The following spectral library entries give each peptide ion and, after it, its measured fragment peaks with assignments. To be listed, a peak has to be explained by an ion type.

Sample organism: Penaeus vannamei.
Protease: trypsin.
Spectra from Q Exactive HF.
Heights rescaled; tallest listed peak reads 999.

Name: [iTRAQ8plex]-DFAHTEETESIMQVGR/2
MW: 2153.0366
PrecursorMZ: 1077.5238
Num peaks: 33
101.07 35 immonium Q
110.07 88 immonium H
158.09 40 y(1)-NH3
175.12 142 y(1)
232.14 105 y(2)
331.21 80 y(3)
392.24 63 a(1)
420.23 999 b(1)
459.27 60 y(4)
539.31 144 a(2)
567.30 333 b(2)
590.31 82 y(5)
610.35 95 a(3)
638.34 431 b(3)
682.82 42 b(9)^2+
717.33 117 b(10)-H2O^2+
726.33 88 b(10)^2+
747.41 134 a(4)
773.87 52 b(11)-H2O^2+
775.40 180 b(4)
790.43 158 y(7)
858.44 34 b(5)-H2O
876.45 51 b(5)
919.48 43 y(8)
1005.49 44 b(6)
1020.52 124 y(9)
1068.52 167 precursor-H2O^2+
1149.56 110 y(10)
1278.60 116 y(11)
1379.65 227 y(12)
1516.71 204 y(13)
1587.74 96 y(14)
1734.82 143 y(15)
Estimated probability: 99%

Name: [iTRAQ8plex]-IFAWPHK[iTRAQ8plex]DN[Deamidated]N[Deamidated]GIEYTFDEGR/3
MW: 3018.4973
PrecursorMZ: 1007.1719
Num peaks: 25
110.07 330 immonium H
136.08 398 immonium Y
159.09 218 immonium W
175.12 322 y(1)
232.14 307 y(2)
361.18 599 y(3)
390.30 161 a(1)
406.20 76 internal-IEY
418.29 999 b(1)
476.21 72 y(4)
565.36 337 b(2)
636.40 441 b(3)
724.33 82 y(6)
782.44 81 internal-PHK[iTRAQ8plex]D
802.47 155 b(8)^2+
822.48 286 b(4)
859.98 229 b(9)^2+
887.39 125 y(7)
897.47 140 internal-PHK[iTRAQ8plex]DN[Deamidated]
917.49 168 b(10)^2+
1012.50 95 internal-PHK[iTRAQ8plex]DN[Deamidated]N[Deamidated]
1099.52 281 y(16)^2+
1186.54 667 y(10)
1301.57 584 y(11)
1416.58 182 y(12)
Estimated probability: 99%

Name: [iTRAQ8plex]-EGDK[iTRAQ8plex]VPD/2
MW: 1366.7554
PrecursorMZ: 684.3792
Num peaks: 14
213.09 50 y(2)-H2O
231.10 537 y(2)
305.21 312 cleaved tag
434.25 496 b(1)
491.27 73 b(2)
519.80 617 b(4)^2+
569.33 999 b(5)^2+
606.30 561 b(3)
617.86 50 b(6)^2+
704.41 76 internal-GDK[iTRAQ8plex]V
762.46 139 y(4)
917.48 169 y(6)-NH3
934.51 105 y(6)
1137.66 57 b(5)
Estimated probability: 95%

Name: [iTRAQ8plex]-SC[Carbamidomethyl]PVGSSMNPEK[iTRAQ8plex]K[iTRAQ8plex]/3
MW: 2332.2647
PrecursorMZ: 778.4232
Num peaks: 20
104.05 120 immonium M
392.24 360 b(1)
442.31 103 y(2)^2+
451.31 999 y(1)
524.27 190 a(2)
534.26 211 b(2)-H2O
552.27 680 b(2)
555.35 445 y(4)^2+
612.38 99 y(5)^2+
720.39 105 a(4)
721.42 74 y(7)^2+
748.39 289 b(4)
772.74 284 precursor-NH3^3+
793.44 196 y(9)^2+
891.50 320 y(11)^2+
961.46 159 b(7)-H2O
979.47 130 b(7)
1109.71 290 y(4)
1224.56 323 b(9)
1450.66 103 b(11)
Estimated probability: 99%

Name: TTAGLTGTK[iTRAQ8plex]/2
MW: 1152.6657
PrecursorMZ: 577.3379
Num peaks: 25
175.11 173 a(2)
185.09 561 b(2)-H2O
203.10 228 b(2)
212.10 83 internal-TAG-H2O
230.11 140 internal-TAG
242.15 96 internal-AGL
256.13 269 b(3)-H2O
305.21 430 cleaved tag
313.15 149 b(4)-H2O
331.16 229 b(4)
343.20 137 internal-TAGL
416.25 125 a(5)
426.23 111 b(5)-H2O
431.77 82 y(6)-H2O^2+
444.24 89 b(5)
451.31 999 y(1)
534.36 172 y(2)-H2O
552.36 170 y(2)
591.37 86 y(3)-H2O
609.38 639 y(3)
692.42 75 y(4)-H2O
710.43 845 y(4)
823.51 76 y(5)
880.54 153 y(6)
951.57 108 y(7)
Estimated probability: 99%